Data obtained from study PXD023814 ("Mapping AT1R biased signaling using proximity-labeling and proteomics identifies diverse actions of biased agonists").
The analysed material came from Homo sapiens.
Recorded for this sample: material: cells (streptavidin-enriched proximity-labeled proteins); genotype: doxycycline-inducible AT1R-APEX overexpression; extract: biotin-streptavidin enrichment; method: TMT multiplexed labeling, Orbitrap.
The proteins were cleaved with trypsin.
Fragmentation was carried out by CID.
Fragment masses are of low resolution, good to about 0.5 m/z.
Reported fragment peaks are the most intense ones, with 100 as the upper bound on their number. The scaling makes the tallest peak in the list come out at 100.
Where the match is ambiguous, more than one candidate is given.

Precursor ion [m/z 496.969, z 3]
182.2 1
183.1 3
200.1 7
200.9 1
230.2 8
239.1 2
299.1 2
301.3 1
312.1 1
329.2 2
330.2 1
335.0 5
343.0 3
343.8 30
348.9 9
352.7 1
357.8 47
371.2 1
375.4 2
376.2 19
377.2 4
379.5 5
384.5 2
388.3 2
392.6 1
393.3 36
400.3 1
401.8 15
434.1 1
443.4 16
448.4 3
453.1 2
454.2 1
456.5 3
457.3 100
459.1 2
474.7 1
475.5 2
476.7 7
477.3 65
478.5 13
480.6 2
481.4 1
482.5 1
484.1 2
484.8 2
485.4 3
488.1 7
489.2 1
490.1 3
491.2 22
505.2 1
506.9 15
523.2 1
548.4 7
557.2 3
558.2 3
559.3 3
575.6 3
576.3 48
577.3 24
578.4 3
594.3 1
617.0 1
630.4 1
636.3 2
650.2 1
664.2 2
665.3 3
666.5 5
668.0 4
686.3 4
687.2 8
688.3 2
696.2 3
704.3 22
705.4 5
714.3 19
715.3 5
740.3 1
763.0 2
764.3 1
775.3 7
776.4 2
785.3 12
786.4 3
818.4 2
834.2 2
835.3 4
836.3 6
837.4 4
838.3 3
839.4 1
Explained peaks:
376.2  y(1)
477.3  y(2)
576.3  y(3)
704.3  y(4)
775.3  y(5)
388.3  y(5)²⁺
490.1  b(2)
714.3  b(4)
357.8  b(4)²⁺
785.3  b(5)
393.3  b(5)²⁺
457.3  b(6)²⁺
506.9  b(7)²⁺
557.2  b(8)²⁺
687.2  y(4)-NH3
343.8  y(4)-H2O²⁺
348.9  b(4)-H2O²⁺
377.2  y(1) 13C
478.5  y(2) 13C
688.3  y(4)-NH3 13C
705.4  y(4) 13C
715.3  b(4) 13C
776.4  y(5) 13C
786.4  b(5) 13C
First choice: (tmt)-IFSHAQVTK(tmt)
Reliability: confident, 99%
Modified residues: a TMT 6/10/11-plex tag on the N-terminus and a TMT 6/10/11-plex tag on K9 | Intensity explained: 66% | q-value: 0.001 | Protein: Acetyl-CoA carboxylase 1 (ACACA, Q13085) | Location: 1028-1036 | Protein's organism: Homo sapiens | Specificity: one end was not made by the enzyme